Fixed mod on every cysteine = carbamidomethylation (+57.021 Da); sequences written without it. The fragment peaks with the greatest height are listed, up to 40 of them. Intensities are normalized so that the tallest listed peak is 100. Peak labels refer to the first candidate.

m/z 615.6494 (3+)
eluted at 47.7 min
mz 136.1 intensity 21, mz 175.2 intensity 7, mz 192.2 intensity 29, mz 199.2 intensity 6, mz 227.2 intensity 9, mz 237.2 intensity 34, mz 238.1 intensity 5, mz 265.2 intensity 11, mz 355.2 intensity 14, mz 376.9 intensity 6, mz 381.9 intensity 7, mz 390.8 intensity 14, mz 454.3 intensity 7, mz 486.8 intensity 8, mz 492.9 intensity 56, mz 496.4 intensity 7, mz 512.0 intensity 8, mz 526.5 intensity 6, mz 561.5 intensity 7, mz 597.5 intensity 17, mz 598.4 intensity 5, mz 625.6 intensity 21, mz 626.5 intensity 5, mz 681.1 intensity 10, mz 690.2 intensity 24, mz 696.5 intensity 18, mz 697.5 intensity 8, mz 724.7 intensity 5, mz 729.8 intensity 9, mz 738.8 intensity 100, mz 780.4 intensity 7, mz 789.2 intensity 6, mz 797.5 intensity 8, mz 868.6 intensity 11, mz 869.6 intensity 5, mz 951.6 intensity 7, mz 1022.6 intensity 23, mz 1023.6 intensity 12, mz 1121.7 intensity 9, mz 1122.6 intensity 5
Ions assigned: 175.2 -> y_1, 355.2 -> y_6²⁺, 780.4 -> y_7, 390.8 -> y_7²⁺, 526.5 -> y_10²⁺, 625.6 -> b_13²⁺, 738.8 -> b_15²⁺, 492.9 -> b_15³⁺, 729.8 -> b_15-H2O²⁺
Top hit: RVEPGSPAEAAALRAGDR, carrying a sodium ion in place of a proton (+21.982 Da) at an undetermined site
Assignment confidence: tentative, 40%
Precursor neutral mass: 1843.926 Da

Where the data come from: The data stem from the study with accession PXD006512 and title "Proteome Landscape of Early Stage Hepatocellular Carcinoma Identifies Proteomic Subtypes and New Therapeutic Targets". Material from Homo sapiens was analysed. The sample was digested using trypsin. Mass spectrometer Orbitrap Fusion, fragmentation HCD. Fragment masses are of low resolution, good to about 0.5 m/z.